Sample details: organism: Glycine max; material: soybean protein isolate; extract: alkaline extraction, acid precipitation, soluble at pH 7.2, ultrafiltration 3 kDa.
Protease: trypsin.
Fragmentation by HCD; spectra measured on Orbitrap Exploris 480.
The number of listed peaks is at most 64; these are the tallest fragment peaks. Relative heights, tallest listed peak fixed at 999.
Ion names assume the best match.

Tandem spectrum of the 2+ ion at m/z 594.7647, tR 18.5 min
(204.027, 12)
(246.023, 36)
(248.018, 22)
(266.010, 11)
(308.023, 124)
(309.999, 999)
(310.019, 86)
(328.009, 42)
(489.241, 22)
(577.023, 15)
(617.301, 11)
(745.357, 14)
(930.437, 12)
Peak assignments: 489.241 is y4 | 617.301 is y5 | 745.357 is y6 | 930.437 is y8
Assignment: EEGQQQGEQR
Assignment confidence: very likely, 90%
Mods: none
Molecular formula: C45H73N17O21
Share of listed intensity explained: 4%
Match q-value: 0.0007
Observed mass: 1187.515 Da
Stretches of unproven order: G3-Q4, G7-R10